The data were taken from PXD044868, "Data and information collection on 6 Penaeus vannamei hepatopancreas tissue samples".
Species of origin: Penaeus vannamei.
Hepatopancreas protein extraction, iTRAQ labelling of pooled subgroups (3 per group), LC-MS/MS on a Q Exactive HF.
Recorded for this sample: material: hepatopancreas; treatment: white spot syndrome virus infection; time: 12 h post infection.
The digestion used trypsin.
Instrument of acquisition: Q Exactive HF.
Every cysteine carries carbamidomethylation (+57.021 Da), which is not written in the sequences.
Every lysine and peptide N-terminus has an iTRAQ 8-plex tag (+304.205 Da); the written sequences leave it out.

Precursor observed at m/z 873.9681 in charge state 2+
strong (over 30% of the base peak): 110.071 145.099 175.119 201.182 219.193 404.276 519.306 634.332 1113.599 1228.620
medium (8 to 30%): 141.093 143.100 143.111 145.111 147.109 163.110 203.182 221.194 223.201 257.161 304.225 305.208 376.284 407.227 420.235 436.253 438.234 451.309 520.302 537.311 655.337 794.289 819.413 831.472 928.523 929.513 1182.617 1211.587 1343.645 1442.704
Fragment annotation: y10 at 1113.599 | b3 at 634.332 | b1 at 404.276 | b2 at 519.306 | y11 at 1228.620 | y1 at 175.119 | y8 at 928.523 | y12 at 1343.645 | b5 at 819.413 | y7 at 831.472 | a1 at 376.284 | y11-NH3 at 1211.587 | y7-H2O++ at 407.227 | internal PTTNIQ at 655.337 | y2-NH3 at 257.161
Proposed sequence: VDN(deam)GQPTTNIQVR
P(correct): 0.99
Next best: none
Modified residues: deamidation on N3
Explained intensity: 52%
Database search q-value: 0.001
Precursor neutral mass: 1745.922 Da
Order not shown by the fragments: G4-Q5, T7-V12